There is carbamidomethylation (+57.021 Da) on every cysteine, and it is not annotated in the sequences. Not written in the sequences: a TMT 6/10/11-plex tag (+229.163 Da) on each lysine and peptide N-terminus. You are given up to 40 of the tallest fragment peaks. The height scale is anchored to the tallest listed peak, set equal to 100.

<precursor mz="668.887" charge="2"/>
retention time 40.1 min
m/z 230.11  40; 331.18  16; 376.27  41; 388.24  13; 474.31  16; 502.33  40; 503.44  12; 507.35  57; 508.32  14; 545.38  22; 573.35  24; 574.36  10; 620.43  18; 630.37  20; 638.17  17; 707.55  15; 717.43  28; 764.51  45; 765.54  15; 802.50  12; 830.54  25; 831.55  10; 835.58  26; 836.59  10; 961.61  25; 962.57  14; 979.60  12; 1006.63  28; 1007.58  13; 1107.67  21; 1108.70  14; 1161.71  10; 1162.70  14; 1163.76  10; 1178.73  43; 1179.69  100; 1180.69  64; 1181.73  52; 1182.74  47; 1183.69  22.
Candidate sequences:
- TGNAGSIMK, 0.99
Modifications: only the fixed ones
Explained intensity: 55%
From protein: Uncharacterized protein (PECAL_4P19210, A0A8J2SWG5)
Species: Pelagomonas calceolata
Neutral mass: 1335.759 Da
Order taken from the database: none
Fragment matches: 331.18 b1, 376.27 y1, 388.24 b2, 474.31 a3, 502.33 b3, 503.44 b3 iso1, 507.35 y2, 508.32 y2 iso1, 545.38 a4, 573.35 b4, 574.36 b4 iso1, 620.43 y3, 630.37 b5, 707.55 y4, 717.43 b6, 764.51 y5, 765.54 y5 iso1, 802.50 a7, 830.54 b7, 831.55 b7 iso1, 835.58 y6, 836.59 y6 iso1, 961.61 b8, 962.57 b8 iso1, 1006.63 y8, 1007.58 y8 iso1

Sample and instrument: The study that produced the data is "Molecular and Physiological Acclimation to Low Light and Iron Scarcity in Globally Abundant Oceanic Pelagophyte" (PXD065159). Sample organism: Pelagomonas calceolata. Digest: trypsin. Fragmentation by CID; spectra measured on LTQ Orbitrap Velos. MS2 resolution: low (0.5 m/z tolerance).